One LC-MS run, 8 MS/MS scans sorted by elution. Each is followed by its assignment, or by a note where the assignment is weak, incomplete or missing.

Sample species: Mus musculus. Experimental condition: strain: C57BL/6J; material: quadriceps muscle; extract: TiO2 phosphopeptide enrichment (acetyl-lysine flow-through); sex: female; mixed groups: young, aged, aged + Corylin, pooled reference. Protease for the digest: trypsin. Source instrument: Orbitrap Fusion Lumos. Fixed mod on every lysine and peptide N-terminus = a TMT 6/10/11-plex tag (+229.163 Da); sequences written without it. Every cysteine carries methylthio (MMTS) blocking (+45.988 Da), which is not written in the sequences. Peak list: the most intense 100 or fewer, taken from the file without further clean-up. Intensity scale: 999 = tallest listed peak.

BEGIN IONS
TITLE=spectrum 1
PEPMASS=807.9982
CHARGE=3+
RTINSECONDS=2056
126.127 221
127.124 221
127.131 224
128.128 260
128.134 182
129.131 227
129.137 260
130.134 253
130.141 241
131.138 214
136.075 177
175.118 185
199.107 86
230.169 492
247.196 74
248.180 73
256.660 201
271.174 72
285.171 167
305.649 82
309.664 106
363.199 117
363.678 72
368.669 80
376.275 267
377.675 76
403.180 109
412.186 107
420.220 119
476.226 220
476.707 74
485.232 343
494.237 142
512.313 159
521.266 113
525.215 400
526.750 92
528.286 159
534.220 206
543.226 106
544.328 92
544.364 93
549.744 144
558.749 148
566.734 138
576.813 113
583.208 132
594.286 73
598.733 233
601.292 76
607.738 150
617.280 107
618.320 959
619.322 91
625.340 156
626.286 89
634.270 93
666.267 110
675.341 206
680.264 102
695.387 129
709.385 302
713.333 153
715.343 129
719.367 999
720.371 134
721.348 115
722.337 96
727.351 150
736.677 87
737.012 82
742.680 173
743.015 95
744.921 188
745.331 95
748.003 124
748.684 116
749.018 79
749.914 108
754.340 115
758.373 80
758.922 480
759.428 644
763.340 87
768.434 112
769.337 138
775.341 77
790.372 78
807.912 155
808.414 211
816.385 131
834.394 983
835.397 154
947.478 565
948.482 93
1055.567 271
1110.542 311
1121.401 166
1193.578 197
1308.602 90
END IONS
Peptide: RGS(+79.97)GSS(+79.97)EDM(+15.99)YLDTPTSASR [likely, 80%] or RGS(+79.97)GS(+79.97)SEDM(+15.99)YLDTPTSASR [long shot, 20%]
These differ only in where the modification sits.
Protein: Protein phosphatase 1 regulatory subunit 3A (Ppp1r3a, Q99MR9); Protein positions: 46-64
Annotation, assuming the first:
mz,ion
175.118,y1
420.220,y4
521.266,y5
618.320,y6
309.664,y6²⁺
719.367,y7
834.394,y8
947.478,y9
1110.542,y10
305.649,b3²⁺
754.340,b5
377.675,b5²⁺
583.208,b8²⁺
601.292,y6-NH3
816.385,y8-H2O
1193.578,y11-CH4SO
1308.602,y12-CH4SO
512.313,b3-H3PO4
256.660,b3-H3PO4²⁺
285.171,b4-H3PO4²⁺
368.669,b5-H2O²⁺
412.186,b6-H3PO4²⁺
476.707,b7-H3PO4²⁺
534.220,b8-H3PO4²⁺
607.738,b9-H3PO4²⁺
775.341,parent-H3PO4³⁺
136.075,immonium Y
230.169,cleaved tag
126.127,reporter ion
127.124,reporter ion
127.131,reporter ion
128.128,reporter ion
128.134,reporter ion
129.131,reporter ion
129.137,reporter ion
130.134,reporter ion
130.141,reporter ion
131.138,reporter ion
619.322,y6 13C
720.371,y7 13C
835.397,y8 13C
948.482,y9 13C

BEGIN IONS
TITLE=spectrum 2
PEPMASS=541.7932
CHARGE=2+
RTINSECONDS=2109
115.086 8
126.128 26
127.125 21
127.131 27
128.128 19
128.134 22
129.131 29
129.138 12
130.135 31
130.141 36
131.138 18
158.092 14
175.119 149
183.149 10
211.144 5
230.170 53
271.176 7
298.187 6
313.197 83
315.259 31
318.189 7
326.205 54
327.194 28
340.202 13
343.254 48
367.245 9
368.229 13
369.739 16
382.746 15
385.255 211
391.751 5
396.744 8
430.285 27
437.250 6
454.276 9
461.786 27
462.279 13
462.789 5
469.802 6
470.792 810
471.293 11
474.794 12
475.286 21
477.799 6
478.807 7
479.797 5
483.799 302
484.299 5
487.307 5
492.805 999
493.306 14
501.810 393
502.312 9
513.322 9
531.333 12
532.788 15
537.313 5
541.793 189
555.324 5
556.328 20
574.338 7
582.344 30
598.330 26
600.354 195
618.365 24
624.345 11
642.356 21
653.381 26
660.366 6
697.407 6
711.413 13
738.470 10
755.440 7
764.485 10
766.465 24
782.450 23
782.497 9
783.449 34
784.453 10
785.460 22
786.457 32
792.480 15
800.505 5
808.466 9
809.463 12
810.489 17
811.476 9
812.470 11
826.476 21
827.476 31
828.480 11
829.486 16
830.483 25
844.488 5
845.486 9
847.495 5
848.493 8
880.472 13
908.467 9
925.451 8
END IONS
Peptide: ISTS(+79.97)PIR [very likely, 95%]
Protein: Titin (Ttn, A2ASS6); Protein positions: 312-318; Stretches of unproven order: P5-I6
Annotation:
mz,ion
175.119,y1
385.255,y3
343.254,b1
430.285,b2
531.333,b3
908.467,b6
158.092,y1-NH3
271.176,y2-NH3
367.245,y3-H2O
368.229,y3-NH3
454.276,y4-H3PO4
555.324,y5-H3PO4
642.356,y6-H3PO4
513.322,b3-H2O
600.354,b4-H3PO4
697.407,b5-H3PO4
810.489,b6-H3PO4
315.259,a1
880.472,a6
492.805,parent-H3PO4²⁺
532.788,parent-H2O²⁺
541.793,parent²⁺
183.149,internal PI-CO
211.144,internal PI
230.170,cleaved tag
126.128,reporter ion
127.125,reporter ion
127.131,reporter ion
128.128,reporter ion
128.134,reporter ion
129.131,reporter ion
129.138,reporter ion
130.135,reporter ion
130.141,reporter ion
131.138,reporter ion
493.306,parent-H3PO4²⁺ 13C

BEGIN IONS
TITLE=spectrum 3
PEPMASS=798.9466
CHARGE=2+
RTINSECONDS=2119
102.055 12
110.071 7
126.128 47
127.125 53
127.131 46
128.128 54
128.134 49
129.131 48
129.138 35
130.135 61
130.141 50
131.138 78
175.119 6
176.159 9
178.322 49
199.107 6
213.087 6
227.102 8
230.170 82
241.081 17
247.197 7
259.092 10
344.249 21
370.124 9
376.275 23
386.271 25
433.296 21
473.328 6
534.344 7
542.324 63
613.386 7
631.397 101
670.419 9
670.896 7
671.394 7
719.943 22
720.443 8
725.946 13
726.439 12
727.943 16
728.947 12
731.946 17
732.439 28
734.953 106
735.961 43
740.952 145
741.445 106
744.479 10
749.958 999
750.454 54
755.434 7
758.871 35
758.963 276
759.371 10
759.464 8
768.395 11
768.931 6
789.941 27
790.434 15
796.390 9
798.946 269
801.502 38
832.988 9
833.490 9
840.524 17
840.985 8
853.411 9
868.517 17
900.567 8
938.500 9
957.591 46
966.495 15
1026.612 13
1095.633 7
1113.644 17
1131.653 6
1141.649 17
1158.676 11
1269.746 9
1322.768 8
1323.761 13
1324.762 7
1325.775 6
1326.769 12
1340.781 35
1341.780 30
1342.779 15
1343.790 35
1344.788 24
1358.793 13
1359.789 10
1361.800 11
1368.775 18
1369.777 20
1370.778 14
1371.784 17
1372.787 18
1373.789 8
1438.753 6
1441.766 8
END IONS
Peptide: RSS(+79.97)GVGLPTGK [very likely, 85%] or RS(+79.97)SGVGLPTGK [long shot, 15%]
These differ only in where the modification sits.
Protein: Diacylglycerol kinase (Dgkz, A2AHK0); Protein positions: 22-32; Stretches of unproven order: S2-S3
Annotation, assuming the first:
mz,ion
376.275,y1
433.296,y2
534.344,y3
631.397,y4
744.479,y5
801.502,y6
900.567,y7
957.591,y8
386.271,b1
796.390,b5
853.411,b6
966.495,b7
613.386,y4-H2O
1026.612,y9-H3PO4
1113.644,y10-H3PO4
542.324,b3-H3PO4
755.434,b6-H3PO4
868.517,b7-H3PO4
768.395,a5
938.500,a7
749.958,parent-H3PO4²⁺
789.941,parent-H2O²⁺
798.946,parent²⁺
199.107,internal PT
230.170,cleaved tag
126.128,reporter ion
127.125,reporter ion
127.131,reporter ion
128.128,reporter ion
128.134,reporter ion
129.131,reporter ion
129.138,reporter ion
130.135,reporter ion
130.141,reporter ion
131.138,reporter ion
750.454,parent-H3PO4²⁺ 13C

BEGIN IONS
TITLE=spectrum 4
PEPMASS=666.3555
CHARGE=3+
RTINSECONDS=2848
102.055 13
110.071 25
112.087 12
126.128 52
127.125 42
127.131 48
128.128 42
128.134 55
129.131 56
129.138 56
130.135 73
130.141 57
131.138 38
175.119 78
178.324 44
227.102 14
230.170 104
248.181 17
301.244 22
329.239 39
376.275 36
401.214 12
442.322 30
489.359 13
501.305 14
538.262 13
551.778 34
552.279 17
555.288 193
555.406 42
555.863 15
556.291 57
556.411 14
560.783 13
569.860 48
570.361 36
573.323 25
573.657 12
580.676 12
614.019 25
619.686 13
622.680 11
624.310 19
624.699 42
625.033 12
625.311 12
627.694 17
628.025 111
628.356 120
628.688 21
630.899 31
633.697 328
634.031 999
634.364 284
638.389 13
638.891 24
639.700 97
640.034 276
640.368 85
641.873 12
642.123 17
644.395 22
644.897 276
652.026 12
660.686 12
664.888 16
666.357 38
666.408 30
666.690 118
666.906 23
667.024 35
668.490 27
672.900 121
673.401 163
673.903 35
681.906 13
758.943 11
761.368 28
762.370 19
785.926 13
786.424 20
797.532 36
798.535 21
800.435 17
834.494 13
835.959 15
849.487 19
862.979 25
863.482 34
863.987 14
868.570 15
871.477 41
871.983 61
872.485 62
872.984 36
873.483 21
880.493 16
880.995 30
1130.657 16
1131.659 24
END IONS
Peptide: VLLLEANRHS(+79.97)PGPER [near certain, 99%]
Stretches of unproven order: N7-R8, P11-G12, P13-E14
Annotation:
mz,ion
175.119,y1
401.214,y3
555.288,y5
329.239,b1
442.322,b2
555.406,b3
668.490,b4
797.532,b5
868.570,b6
569.860,b8²⁺
638.389,b9²⁺
538.262,y5-NH3
624.310,y6-H3PO4
761.368,y7-H3PO4
551.778,y10-H3PO4²⁺
785.926,y14-H3PO4²⁺
672.900,b10-H3PO4²⁺
862.979,b14-H3PO4²⁺
301.244,a1
633.697,parent-H3PO4³⁺
660.686,parent-NH3³⁺
666.357,parent³⁺
102.055,immonium E
110.071,immonium H
112.087,immonium R-NH3
230.170,cleaved tag
126.128,reporter ion
127.125,reporter ion
127.131,reporter ion
128.128,reporter ion
128.134,reporter ion
129.131,reporter ion
129.138,reporter ion
130.135,reporter ion
130.141,reporter ion
131.138,reporter ion
552.279,y10-H3PO4²⁺ 13C
556.291,y5 13C
556.411,b3 13C
570.361,b8²⁺ 13C
625.311,y6-H3PO4 13C
673.401,b10-H3PO4²⁺ 13C
673.903,b10-H3PO4²⁺ 13C2
762.370,y7-H3PO4 13C
786.424,y14-H3PO4²⁺ 13C
798.535,b5 13C
863.482,b14-H3PO4²⁺ 13C
863.987,b14-H3PO4²⁺ 13C2

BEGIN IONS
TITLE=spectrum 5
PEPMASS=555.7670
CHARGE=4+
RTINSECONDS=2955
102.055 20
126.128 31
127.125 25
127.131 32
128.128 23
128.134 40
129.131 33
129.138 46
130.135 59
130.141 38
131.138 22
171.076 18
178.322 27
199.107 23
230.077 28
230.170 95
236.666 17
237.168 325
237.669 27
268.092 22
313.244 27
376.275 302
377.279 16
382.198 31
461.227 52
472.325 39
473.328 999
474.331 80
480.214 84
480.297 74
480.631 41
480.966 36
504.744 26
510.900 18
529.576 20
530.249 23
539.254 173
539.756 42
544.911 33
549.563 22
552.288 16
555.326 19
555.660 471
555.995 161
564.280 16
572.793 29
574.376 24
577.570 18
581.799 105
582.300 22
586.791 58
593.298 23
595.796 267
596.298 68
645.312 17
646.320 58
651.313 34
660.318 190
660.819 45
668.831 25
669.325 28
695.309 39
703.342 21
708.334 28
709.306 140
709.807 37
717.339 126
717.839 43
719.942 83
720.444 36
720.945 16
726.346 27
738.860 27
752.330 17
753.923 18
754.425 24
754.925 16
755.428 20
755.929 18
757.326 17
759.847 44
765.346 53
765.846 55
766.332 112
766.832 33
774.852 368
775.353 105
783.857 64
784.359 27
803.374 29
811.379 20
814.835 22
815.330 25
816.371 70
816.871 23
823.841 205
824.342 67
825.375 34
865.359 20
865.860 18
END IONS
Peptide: CTLGDRSS(+79.97)LENDTPK [very likely, 85%] or CTLGDRS(+79.97)SLENDTPK [long shot, 10%]
These differ only in where the modification sits.
Protein: Raftlin (Rftn1, Q6A0D4); Protein positions: 192-206; Stretches of unproven order: C1-T2, G4-D5, S8-E10
Annotation, assuming the first:
mz,ion
376.275,y1
473.328,y2
237.168,y2²⁺
574.376,y3
480.214,b2
593.298,b3
765.346,b5
461.227,b6²⁺
504.744,b7²⁺
709.306,b10²⁺
766.332,b11²⁺
823.841,b12²⁺
539.254,b8-H3PO4²⁺
595.796,b9-H3PO4²⁺
660.318,b10-H3PO4²⁺
717.339,b11-H3PO4²⁺
757.326,b11-H2O²⁺
774.852,b12-H3PO4²⁺
814.835,b12-H2O²⁺
815.330,b12-NH3²⁺
825.375,b13-H3PO4²⁺
865.359,b13-H2O²⁺
199.107,internal TP
230.077,internal ND
102.055,immonium E
230.170,cleaved tag
126.128,reporter ion
127.125,reporter ion
127.131,reporter ion
128.128,reporter ion
128.134,reporter ion
129.131,reporter ion
129.138,reporter ion
130.135,reporter ion
130.141,reporter ion
131.138,reporter ion
237.669,y2²⁺ 13C
377.279,y1 13C
474.331,y2 13C
539.756,b8-H3PO4²⁺ 13C
596.298,b9-H3PO4²⁺ 13C
660.819,b10-H3PO4²⁺ 13C
709.807,b10²⁺ 13C
717.839,b11-H3PO4²⁺ 13C
766.832,b11²⁺ 13C
775.353,b12-H3PO4²⁺ 13C
824.342,b12²⁺ 13C
865.860,b13-H2O²⁺ 13C

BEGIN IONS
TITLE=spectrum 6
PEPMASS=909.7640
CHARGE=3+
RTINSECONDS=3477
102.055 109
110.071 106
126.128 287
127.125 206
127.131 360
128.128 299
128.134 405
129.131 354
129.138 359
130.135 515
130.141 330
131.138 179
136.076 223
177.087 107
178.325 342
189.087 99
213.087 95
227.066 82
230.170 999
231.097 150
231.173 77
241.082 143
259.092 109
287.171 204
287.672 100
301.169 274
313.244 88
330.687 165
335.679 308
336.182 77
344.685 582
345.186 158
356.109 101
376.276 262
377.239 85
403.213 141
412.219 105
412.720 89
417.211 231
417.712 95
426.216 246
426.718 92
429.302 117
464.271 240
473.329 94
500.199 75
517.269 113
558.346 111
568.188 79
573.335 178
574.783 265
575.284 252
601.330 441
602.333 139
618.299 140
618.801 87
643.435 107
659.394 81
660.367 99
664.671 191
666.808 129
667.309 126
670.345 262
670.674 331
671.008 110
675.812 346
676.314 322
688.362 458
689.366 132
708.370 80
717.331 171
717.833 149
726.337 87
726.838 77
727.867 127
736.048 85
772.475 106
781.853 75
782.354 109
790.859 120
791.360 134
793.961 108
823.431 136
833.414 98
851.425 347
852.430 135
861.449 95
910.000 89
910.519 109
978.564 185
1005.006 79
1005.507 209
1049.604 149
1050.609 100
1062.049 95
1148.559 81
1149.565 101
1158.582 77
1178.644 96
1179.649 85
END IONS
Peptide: FSHSYLS(+79.97)DSDTEAKLTETSA [near certain, 98%]
Protein: Unconventional myosin-XVIIIa (Myo18a, Q9JMH9); Protein positions: 2031-2050; Stretches of unproven order: L6-T11, K14-T18, S19-A20
Annotation:
mz,ion
177.087,y2
978.564,y7
1049.604,y8
1178.644,y9
377.239,b1
464.271,b2
601.330,b3
301.169,b3²⁺
688.362,b4
344.685,b4²⁺
851.425,b5
426.216,b5²⁺
670.345,b4-H2O
335.679,b4-H2O²⁺
833.414,b5-H2O
417.211,b5-H2O²⁺
517.269,b7-H3PO4²⁺
1148.559,b8-H3PO4
574.783,b8-H3PO4²⁺
618.299,b9-H3PO4²⁺
675.812,b10-H3PO4²⁺
726.337,b11-H3PO4²⁺
790.859,b12-H3PO4²⁺
1005.006,b14-H3PO4²⁺
573.335,a3
660.367,a4
823.431,a5
189.087,internal TS
213.087,internal TE-H2O
231.097,internal TE
429.302,internal AK
558.346,internal EAK
643.435,internal AKLT
659.394,internal TEAK
102.055,immonium E
110.071,immonium H
136.076,immonium Y
230.170,cleaved tag
126.128,reporter ion
127.125,reporter ion
127.131,reporter ion
128.128,reporter ion
128.134,reporter ion
129.131,reporter ion
129.138,reporter ion
130.135,reporter ion
130.141,reporter ion
131.138,reporter ion
231.173,cleaved tag 13C
336.182,b4-H2O²⁺ 13C
345.186,b4²⁺ 13C
417.712,b5-H2O²⁺ 13C
426.718,b5²⁺ 13C
575.284,b8-H3PO4²⁺ 13C
602.333,b3 13C
618.801,b9-H3PO4²⁺ 13C
676.314,b10-H3PO4²⁺ 13C
689.366,b4 13C
726.838,b11-H3PO4²⁺ 13C
791.360,b12-H3PO4²⁺ 13C
852.430,b5 13C
1050.609,y8 13C
1149.565,b8-H3PO4 13C
1179.649,y9 13C

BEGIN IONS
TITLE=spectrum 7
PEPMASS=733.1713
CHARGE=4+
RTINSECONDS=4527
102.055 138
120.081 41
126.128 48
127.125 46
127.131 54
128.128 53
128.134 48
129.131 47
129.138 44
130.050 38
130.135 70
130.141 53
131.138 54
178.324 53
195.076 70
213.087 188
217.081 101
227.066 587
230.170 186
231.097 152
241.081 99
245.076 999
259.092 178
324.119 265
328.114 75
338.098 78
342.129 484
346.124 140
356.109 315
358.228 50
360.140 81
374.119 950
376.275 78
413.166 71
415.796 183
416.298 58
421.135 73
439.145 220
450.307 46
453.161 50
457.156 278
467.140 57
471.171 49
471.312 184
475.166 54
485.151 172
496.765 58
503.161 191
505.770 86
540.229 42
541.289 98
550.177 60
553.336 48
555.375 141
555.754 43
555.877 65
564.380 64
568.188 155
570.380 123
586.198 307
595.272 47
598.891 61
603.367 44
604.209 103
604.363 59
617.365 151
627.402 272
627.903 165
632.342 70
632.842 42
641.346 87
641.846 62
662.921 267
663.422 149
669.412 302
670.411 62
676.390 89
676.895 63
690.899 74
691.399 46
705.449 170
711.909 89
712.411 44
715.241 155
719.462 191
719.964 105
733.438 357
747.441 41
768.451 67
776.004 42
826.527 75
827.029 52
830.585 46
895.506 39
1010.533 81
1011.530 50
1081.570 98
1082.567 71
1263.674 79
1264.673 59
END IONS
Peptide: QIPTPEDAVTILAGSPLS(+79.97)PKK [near certain, 98%]
Protein: Nascent polypeptide-associated complex subunit alpha, muscle-specific form (Naca, P70670); Protein positions: 1160-1180; Stretches of unproven order: P3-T4, P5-E6, V9-I11, G14-S15, P16-S18, P19-K20
Annotation:
mz,ion
376.275,y1
830.585,y3
415.796,y3²⁺
604.363,y6²⁺
676.390,y8²⁺
711.909,y9²⁺
768.451,y10²⁺
358.228,b1
471.312,b2
669.412,b4
895.506,b6
1010.533,b7
1081.570,b8
450.307,y4-H3PO4²⁺
555.375,y6-H3PO4²⁺
598.891,y7-H3PO4²⁺
627.402,y8-H3PO4²⁺
662.921,y9-H3PO4²⁺
719.462,y10-H3PO4²⁺
776.004,y11-H3PO4²⁺
826.527,y12-H3PO4²⁺
1263.674,b10-H2O
324.119,internal PED-H2O
342.129,internal PED
413.166,internal PEDA
540.229,internal PTPED
102.055,immonium E
230.170,cleaved tag
126.128,reporter ion
127.125,reporter ion
127.131,reporter ion
128.128,reporter ion
128.134,reporter ion
129.131,reporter ion
129.138,reporter ion
130.135,reporter ion
130.141,reporter ion
131.138,reporter ion
416.298,y3²⁺ 13C
555.877,y6-H3PO4²⁺ 13C
627.903,y8-H3PO4²⁺ 13C
663.422,y9-H3PO4²⁺ 13C
670.411,b4 13C
676.895,y8²⁺ 13C
712.411,y9²⁺ 13C
719.964,y10-H3PO4²⁺ 13C
827.029,y12-H3PO4²⁺ 13C
1011.530,b7 13C
1082.567,b8 13C
1264.673,b10-H2O 13C

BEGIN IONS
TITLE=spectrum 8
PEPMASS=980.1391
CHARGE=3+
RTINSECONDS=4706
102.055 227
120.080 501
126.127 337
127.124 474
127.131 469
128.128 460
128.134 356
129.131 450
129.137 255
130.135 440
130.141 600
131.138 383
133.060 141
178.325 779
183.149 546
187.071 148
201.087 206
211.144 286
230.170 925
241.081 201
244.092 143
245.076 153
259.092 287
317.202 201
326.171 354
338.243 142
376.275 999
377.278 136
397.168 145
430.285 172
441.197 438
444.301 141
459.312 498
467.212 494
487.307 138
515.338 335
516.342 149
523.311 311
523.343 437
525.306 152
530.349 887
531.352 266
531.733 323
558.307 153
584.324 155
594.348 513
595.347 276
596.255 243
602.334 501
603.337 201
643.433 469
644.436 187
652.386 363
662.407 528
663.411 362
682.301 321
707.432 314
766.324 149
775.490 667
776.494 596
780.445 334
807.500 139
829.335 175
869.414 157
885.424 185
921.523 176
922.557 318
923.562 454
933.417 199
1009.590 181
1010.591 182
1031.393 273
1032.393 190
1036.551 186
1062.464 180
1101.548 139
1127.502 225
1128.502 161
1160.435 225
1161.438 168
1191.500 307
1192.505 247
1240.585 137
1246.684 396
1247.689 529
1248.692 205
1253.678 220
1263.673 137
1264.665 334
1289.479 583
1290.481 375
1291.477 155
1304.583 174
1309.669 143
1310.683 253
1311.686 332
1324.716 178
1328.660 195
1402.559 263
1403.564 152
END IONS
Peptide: SLGDM(+15.99)S(+79.97)DEELLLPIDDYLAM(+15.99)K [very likely, 85%] or S(+79.97)LGDM(+15.99)SDEELLLPIDDYLAM(+15.99)K [long shot, 15%]
These differ only in where the modification sits.
Protein: Titin (Ttn, A2ASS6); Protein positions: 33875-33895; Stretches of unproven order: M5-D7, P13-Y17
Annotation, assuming the first:
mz,ion
376.275,y1
523.311,y2
594.348,y3
707.432,y4
1310.683,y9
317.202,b1
430.285,b2
487.307,b3
602.334,b4
1031.393,b7
1160.435,b8
1289.479,b9
1402.559,b10
530.349,y3-CH4SO
643.433,y4-CH4SO
921.523,y6-CH4SO
1036.551,y7-CH4SO
1246.684,y9-CH4SO
584.324,b4-H2O
933.417,b7-H3PO4
1062.464,b8-H3PO4
1191.500,b9-H3PO4
1304.583,b10-H3PO4
459.312,a3
326.171,internal PID
441.197,internal PIDD
102.055,immonium E
230.170,cleaved tag
126.127,reporter ion
127.124,reporter ion
127.131,reporter ion
128.128,reporter ion
128.134,reporter ion
129.131,reporter ion
129.137,reporter ion
130.135,reporter ion
130.141,reporter ion
131.138,reporter ion
377.278,y1 13C
531.352,y3-CH4SO 13C
595.347,y3 13C
603.337,b4 13C
644.436,y4-CH4SO 13C
1032.393,b7 13C
1161.438,b8 13C
1192.505,b9-H3PO4 13C
1247.689,y9-CH4SO 13C
1248.692,y9-CH4SO 13C2
1290.481,b9 13C
1291.477,b9 13C2
1311.686,y9 13C
1403.564,b10 13C